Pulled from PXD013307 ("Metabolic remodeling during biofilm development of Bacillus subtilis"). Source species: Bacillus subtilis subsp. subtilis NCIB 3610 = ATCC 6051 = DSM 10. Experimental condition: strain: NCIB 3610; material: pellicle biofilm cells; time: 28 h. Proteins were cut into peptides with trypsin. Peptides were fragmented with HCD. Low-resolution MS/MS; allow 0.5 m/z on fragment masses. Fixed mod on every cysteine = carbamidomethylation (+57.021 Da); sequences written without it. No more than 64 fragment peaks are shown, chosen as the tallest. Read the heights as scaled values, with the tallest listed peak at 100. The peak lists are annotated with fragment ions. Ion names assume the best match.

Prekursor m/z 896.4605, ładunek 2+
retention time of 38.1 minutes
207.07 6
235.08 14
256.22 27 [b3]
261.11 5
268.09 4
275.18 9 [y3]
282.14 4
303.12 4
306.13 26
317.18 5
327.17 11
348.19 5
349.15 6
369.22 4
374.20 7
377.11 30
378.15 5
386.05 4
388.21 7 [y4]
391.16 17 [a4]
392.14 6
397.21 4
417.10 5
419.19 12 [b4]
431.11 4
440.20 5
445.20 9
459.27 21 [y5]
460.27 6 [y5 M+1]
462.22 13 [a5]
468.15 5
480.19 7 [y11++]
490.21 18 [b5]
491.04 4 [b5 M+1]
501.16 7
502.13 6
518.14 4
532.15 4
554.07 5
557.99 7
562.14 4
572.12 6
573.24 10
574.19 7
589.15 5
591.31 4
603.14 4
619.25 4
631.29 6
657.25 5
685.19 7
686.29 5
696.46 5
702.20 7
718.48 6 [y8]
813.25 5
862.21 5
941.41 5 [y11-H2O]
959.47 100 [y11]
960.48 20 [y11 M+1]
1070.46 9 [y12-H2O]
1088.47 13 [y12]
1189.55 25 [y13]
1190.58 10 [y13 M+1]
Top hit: IAAYALTEPGSGSDALGAK [0.99]
PTMs: none
Formula: C78H126N20O28
Precursor error: +0.8 ppm
Share of listed intensity explained: 52%
Bonds covered: 10 of 18
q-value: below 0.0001
Protein match: Probable acyl-CoA dehydrogenase (fadE, O32176)
Location: 145-163
Residues whose order the peaks leave open: I1-A3, P9-S11, G12-D14, G17-K19